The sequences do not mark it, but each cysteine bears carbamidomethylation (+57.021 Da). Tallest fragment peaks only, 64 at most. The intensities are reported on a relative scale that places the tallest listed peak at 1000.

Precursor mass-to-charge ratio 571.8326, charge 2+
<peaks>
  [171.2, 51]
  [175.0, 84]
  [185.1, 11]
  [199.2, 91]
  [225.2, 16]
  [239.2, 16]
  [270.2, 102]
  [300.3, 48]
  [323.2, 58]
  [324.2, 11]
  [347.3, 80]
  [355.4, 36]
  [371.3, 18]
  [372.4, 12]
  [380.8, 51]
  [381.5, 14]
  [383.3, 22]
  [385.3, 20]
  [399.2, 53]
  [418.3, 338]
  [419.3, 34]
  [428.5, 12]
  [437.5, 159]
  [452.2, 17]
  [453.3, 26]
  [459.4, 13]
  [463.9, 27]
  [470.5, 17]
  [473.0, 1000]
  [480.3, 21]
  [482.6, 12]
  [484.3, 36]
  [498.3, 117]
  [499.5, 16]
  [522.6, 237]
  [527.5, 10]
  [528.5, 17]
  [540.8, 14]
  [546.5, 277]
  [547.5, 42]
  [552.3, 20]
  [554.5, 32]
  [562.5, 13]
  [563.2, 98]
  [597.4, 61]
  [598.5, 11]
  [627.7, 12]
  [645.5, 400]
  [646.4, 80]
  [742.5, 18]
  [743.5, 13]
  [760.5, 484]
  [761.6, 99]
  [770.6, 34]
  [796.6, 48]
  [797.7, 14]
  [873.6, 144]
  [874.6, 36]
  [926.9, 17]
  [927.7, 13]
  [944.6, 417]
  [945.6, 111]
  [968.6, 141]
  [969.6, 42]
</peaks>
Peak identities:
y1: 175.0
y3: 347.3
y4: 418.3
y5: 546.5
y6: 645.5
y6 2+: 323.2
y7: 760.5
y7 2+: 380.8
y8: 873.6
y8 2+: 437.5
y9: 944.6
y9 2+: 473.0
y10 2+: 522.6
b2: 199.2
b3: 270.2
b4: 383.3
b5: 498.3
b6: 597.4
b8: 796.6
b10: 968.6
y9-H2O 2+: 463.9
b5-H2O: 480.3
a2: 171.2
a4: 355.4
parent-H2O 2+: 563.2
y4 M+1: 419.3
b5 M+1: 499.5
y5 M+1: 547.5
b6 M+1: 598.5
y6 M+1: 646.4
y7 M+1: 761.6
b8 M+1: 797.7
y8 M+1: 874.6
y9 M+1: 945.6
b10 M+1: 969.6
Possible peptides: {"VVALDVKAGDR": 0.99}
Modified residues: none; Error: +4.5 ppm; Intensity explained: 90%; Bonds covered: 9 of 10; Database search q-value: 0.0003; Source protein: Co-chaperonin GroES (groES, B5ZRD7); Location: 57-67; Species: Rhizobium leguminosarum; Measured neutral mass: 1141.651 Da

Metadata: Sample conditions: material: root nodule bacteroids. The protease used was trypsin. Instrument and fragmentation method: LTQ Orbitrap, CID. Fragments were measured at unit resolution, so match them within 0.5 m/z.